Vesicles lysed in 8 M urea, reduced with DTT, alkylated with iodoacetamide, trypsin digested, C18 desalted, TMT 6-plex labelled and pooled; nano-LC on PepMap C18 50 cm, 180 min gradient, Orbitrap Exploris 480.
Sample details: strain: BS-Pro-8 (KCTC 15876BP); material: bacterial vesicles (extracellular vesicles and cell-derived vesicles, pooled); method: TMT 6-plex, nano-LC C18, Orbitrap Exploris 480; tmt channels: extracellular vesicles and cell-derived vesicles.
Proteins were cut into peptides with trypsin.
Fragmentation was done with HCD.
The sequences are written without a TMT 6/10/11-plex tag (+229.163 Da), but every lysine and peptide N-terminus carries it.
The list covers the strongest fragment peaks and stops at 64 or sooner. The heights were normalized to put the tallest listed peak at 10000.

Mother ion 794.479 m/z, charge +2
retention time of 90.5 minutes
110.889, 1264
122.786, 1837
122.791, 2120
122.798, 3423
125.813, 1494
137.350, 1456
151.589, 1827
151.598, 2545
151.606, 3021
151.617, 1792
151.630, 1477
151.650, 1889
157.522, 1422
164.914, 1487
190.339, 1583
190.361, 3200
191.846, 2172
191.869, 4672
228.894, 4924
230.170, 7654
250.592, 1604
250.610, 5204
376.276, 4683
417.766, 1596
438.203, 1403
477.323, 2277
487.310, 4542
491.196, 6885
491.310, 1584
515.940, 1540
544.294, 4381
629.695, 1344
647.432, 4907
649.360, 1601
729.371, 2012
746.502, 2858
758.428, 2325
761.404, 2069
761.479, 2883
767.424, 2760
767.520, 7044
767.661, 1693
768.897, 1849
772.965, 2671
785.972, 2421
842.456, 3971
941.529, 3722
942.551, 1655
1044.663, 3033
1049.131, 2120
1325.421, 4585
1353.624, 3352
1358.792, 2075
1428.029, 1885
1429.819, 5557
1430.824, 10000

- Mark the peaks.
  y1+ +K 376.276, y2+ +T 477.323, y4+ +GL 647.432, y5+ +V 746.502, y9+ 1044.663, b3+ +GQE 544.294, b6+ +GAG 729.371, b7+ +I 842.456, b8+ +V 941.529, parent-NH3++ 785.972, intact tag 230.170

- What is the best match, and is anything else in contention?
  GQEGAGIVGLTK, 99%

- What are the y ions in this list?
  y1, y2, y4, y5 and y9.

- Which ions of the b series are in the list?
  b3, b6, b7 and b8.

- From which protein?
  Amidophosphoribosyltransferase (purF, A0A5R9D729), residues 38 to 49.